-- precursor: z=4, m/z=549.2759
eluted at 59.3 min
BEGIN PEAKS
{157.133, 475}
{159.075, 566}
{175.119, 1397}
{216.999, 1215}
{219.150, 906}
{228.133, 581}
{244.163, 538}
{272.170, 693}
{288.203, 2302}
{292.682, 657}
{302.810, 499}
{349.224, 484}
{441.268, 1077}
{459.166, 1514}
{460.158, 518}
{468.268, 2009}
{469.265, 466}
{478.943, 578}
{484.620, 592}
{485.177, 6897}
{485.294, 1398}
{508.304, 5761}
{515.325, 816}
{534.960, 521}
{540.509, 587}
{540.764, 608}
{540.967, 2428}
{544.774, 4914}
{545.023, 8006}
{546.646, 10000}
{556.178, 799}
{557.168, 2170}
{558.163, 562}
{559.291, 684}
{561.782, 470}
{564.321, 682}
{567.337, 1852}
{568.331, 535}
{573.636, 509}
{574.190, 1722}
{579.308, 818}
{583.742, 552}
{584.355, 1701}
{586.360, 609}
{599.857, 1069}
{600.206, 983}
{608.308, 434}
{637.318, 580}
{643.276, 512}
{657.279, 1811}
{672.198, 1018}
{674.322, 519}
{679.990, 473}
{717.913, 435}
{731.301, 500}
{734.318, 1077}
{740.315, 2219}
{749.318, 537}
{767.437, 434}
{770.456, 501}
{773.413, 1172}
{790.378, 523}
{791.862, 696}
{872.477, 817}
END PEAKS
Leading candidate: AGFAGDDAPRAVFPSIVGRPR with a calcium ion in place of two protons (+37.947 Da) (unlocalised) (prob. 0.90)
Marked peaks: 175.119 is y1; 272.170 is y2; 292.682 is y5++; 349.224 is y6++; 441.268 is y8++; 468.268 is y4-NH3; 484.620 is y13+++; 485.294 is y4; 508.304 is y14+++; 544.774 is precursor-H2O++++; 545.023 is precursor-NH3++++; 546.646 is y15+++; 557.168 is b6; 567.337 is y5-NH3; 583.742 is b12++; 584.355 is y5; 599.857 is y11++; 657.279 is b13++; 672.198 is b7; 717.913 is y13-NH3++; 740.315 is b15-H2O++; 749.318 is b15++

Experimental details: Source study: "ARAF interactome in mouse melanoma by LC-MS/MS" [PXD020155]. The sample is from Mus musculus. Digestion enzyme: trypsin. Instrument used: Q Exactive HF-X. Fragmentation used: HCD.